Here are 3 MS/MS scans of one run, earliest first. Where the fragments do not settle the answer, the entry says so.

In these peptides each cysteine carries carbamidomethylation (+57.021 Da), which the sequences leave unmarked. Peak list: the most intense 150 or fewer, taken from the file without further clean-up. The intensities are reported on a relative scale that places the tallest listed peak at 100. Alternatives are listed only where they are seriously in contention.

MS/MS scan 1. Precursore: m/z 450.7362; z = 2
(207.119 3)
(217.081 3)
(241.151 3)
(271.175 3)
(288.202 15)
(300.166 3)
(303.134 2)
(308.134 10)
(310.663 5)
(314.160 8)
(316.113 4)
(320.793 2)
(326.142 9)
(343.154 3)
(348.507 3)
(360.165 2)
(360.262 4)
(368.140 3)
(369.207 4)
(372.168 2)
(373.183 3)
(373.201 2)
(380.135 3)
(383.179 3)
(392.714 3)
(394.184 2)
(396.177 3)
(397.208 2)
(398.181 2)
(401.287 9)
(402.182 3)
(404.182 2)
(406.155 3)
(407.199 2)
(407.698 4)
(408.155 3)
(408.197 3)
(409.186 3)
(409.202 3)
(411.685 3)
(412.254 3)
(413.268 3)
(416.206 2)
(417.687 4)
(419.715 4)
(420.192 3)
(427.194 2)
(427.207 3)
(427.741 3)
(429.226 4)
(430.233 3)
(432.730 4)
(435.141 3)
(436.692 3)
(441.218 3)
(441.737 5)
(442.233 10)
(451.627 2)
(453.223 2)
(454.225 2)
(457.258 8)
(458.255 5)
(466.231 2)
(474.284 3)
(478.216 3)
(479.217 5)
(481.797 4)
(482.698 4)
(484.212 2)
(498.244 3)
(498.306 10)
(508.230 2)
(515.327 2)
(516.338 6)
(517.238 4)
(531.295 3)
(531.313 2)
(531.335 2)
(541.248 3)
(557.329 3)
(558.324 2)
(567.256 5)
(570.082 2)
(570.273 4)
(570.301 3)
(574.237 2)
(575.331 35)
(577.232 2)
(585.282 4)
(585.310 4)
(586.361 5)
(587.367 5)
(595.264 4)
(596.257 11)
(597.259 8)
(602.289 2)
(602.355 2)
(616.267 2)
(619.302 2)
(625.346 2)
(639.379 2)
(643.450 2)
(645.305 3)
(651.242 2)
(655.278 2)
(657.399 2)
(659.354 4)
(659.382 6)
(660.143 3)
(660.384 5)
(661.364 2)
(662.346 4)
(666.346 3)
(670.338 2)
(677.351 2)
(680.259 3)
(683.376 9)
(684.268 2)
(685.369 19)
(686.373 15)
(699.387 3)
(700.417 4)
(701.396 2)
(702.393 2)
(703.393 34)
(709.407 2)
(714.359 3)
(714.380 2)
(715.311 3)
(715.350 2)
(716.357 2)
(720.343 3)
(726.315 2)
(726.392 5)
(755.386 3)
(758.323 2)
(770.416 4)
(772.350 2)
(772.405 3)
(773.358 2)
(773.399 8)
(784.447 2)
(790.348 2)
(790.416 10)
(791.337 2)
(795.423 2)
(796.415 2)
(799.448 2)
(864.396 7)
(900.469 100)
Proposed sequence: QS[Dehydrated]QTWIR (80%)
Neutral mass: 899.458 Da
Fragment annotation: 271.175 y(2)-NH3, 288.202 y(2), 308.134 b(3)-H2O, 326.142 b(3), 409.186 b(4)-H2O, 427.194 b(4), 441.737 precursor-H2O²⁺, 442.233 precursor-NH3²⁺, 457.258 y(3)-NH3, 474.284 y(3), 557.329 y(4)-H2O, 575.331 y(4), 595.264 b(5)-H2O, 596.257 b(5)-NH3, 597.259 b(5)-NH3 M+1, 685.369 y(5)-H2O, 686.373 y(5)-H2O M+1, 703.393 y(5), 755.386 y(6)-NH3, 772.405 y(6), 900.469 precursor

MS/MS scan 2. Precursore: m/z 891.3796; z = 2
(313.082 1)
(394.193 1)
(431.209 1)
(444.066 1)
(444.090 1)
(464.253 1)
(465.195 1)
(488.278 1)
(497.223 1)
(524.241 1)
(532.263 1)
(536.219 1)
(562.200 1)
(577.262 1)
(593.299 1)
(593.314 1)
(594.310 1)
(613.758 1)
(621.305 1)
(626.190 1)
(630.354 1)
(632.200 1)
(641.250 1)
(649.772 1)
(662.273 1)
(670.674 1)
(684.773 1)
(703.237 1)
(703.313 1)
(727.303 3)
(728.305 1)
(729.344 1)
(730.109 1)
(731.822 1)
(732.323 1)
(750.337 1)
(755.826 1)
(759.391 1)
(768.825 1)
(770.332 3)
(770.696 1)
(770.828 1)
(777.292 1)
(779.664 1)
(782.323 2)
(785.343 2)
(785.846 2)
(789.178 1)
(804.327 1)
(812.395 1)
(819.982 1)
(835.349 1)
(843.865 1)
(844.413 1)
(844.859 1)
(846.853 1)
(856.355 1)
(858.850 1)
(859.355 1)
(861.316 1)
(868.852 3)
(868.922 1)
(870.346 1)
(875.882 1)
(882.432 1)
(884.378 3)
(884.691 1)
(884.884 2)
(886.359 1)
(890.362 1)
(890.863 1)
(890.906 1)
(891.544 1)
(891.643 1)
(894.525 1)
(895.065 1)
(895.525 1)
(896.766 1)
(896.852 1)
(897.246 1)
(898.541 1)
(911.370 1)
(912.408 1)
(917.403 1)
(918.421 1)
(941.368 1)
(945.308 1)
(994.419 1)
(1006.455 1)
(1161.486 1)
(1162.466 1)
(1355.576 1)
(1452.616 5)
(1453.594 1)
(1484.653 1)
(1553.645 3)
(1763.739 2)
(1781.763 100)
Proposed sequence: LDTPGHEDFSEDTYR (60%)
Neutral mass: 1780.745 Da
Fragment annotation: 621.305 b(6), 641.250 y(10)-NH3²⁺, 649.772 y(10)²⁺, 732.323 b(7)-H2O, 750.337 b(7), 768.825 y(13)-NH3²⁺, 770.332 y(6), 804.327 b(14)²⁺, 917.403 y(7), 994.419 b(9)-H2O, 1161.486 y(9), 1355.576 y(11), 1452.616 y(12), 1553.645 y(13), 1781.763 precursor

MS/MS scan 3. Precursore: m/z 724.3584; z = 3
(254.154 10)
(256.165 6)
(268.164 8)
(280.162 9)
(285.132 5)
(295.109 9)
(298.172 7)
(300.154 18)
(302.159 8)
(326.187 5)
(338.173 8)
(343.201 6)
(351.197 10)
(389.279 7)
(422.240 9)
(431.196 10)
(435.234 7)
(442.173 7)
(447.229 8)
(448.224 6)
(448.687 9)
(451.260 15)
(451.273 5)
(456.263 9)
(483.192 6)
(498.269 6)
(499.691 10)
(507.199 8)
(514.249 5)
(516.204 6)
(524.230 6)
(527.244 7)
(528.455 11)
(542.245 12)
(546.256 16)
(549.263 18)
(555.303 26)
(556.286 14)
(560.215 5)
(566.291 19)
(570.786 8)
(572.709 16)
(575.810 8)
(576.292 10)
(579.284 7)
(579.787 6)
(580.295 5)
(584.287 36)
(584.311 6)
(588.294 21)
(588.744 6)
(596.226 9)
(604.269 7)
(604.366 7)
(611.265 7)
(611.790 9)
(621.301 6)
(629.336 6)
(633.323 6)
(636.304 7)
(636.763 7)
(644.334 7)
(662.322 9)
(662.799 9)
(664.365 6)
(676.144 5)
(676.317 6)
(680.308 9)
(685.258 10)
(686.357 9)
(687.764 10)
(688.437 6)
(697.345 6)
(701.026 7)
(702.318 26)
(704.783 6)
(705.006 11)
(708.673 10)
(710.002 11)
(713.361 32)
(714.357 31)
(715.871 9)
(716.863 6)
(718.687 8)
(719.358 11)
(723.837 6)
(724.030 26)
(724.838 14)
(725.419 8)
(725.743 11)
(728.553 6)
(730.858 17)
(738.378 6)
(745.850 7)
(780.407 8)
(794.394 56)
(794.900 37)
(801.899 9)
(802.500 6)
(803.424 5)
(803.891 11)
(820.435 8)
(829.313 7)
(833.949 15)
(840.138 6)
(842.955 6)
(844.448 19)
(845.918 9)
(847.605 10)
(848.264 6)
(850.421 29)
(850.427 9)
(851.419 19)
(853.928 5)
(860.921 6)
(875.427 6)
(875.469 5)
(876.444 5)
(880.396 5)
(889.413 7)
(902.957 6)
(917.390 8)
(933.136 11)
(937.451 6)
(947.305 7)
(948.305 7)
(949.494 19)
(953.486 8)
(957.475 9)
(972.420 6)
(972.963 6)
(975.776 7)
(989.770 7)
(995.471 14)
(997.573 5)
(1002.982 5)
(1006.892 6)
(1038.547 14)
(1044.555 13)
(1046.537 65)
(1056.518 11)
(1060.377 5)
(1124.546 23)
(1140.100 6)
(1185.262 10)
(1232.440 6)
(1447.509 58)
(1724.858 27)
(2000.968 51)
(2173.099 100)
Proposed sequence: AVQ[Deamidated]FHPVTDEPVHFDLYR (90%)
Chemical formula: C101H143N25O29 | Precursor error: +2.3 ppm | Matched intensity: 31% | From protein: Large ribosomal subunit protein bL25 (rplY, B8GZU9) | Organism: Caulobacter vibrioides | Neutral mass: 2170.053 Da
Fragment annotation: 300.154 b(3), 435.234 int(HPVT), 447.229 b(4), 451.260 y(3), 542.245 int(PVTDE), 549.263 y(4)-NH3, 556.286 a(5), 566.291 y(4), 579.284 y(9)-H2O²⁺, 579.787 y(9)-H2O²⁺ M+1, 580.295 y(9)-H2O²⁺ M+2, 584.287 b(5), 588.294 y(9)²⁺, 611.790 b(11)²⁺, 713.361 y(5), 718.687 precursor-NH3³⁺, 780.407 b(7), 794.394 y(13)²⁺, 794.900 y(13)²⁺ M+1, 850.421 y(6), 851.419 y(6) M+1, 853.928 y(14)-H2O²⁺, 949.494 y(7), 1046.537 y(8), 1724.858 y(14), 2000.968 y(16)

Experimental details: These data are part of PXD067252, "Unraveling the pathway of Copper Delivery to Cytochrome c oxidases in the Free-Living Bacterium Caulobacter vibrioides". The sample comes from Caulobacter vibrioides NA1000. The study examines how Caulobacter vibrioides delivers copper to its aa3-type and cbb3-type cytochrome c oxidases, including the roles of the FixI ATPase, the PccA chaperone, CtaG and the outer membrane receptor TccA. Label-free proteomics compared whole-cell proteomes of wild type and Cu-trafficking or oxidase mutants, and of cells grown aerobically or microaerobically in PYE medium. Sample conditions: strain: NA1000; material: whole cells. Enzyme: trypsin. MS instrument: timsTOF Pro.